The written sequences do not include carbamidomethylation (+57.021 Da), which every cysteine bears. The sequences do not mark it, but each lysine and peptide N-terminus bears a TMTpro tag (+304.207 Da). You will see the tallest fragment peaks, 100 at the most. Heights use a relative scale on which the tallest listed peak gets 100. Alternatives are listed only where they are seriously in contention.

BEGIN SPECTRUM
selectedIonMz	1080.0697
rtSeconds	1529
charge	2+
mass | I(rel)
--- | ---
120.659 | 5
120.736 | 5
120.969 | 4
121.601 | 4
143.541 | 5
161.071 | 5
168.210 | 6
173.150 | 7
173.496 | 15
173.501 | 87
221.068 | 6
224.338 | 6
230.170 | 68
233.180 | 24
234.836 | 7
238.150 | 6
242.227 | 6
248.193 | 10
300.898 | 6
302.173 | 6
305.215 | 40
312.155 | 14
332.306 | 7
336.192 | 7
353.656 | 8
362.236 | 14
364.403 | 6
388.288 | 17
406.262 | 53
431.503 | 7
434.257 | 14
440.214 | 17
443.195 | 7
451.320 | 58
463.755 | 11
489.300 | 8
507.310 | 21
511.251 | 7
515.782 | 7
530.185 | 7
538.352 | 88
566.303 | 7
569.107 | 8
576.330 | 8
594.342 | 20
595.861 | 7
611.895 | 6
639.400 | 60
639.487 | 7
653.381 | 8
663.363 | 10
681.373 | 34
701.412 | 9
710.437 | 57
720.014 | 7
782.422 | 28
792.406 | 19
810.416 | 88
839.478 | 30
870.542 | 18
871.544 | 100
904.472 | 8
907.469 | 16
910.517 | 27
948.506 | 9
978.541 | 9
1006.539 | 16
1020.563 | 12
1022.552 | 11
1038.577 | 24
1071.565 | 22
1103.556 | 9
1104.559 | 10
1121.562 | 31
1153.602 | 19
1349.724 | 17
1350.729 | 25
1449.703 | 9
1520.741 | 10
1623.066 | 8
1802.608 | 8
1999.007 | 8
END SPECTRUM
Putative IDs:
#1 TTSSEPVDQAEATSK, near certain, 99%
Chemical formula: C78[13C]14H153N19[15N]4O35
Precursor mass error: -0.1 ppm
Precursor neutral mass: 2158.125 Da
Fragment assignments: 305.215 intact tag | 312.155 int. PVD | 406.262 b1+ | 440.214 int. PVDQ | 451.320 y1+ | 489.300 b2-H2O+ | 507.310 b2+ | 511.251 int. PVDQA | 538.352 y2+ | 576.330 b3-H2O+ | 594.342 b3+ | 639.400 y3+ | 653.381 a4+ | 663.363 b4-H2O+ | 681.373 b4+ | 710.437 y4+ | 782.422 a5+ | 792.406 b5-H2O+ | 810.416 b5+ | 839.478 y5+ | 907.469 b6+ | 910.517 y6+ | 978.541 a7+ | 1006.539 b7+ | 1020.563 y7-H2O+ | 1038.577 y7+ | 1071.565 p-NH3++ | 1103.556 b8-H2O+ | 1104.559 b8-H2O+ isotope | 1121.562 b8+ | 1153.602 y8+ | 1349.724 y10+ | 1350.729 y10+ isotope | 1449.703 b11+ | 1520.741 b12+

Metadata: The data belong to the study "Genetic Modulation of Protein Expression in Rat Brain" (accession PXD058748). Species: Rattus norvegicus. Experimental condition: material: whole brain. The enzyme used for digestion was trypsin. Recorded with HCD fragmentation (instrument: Orbitrap Fusion).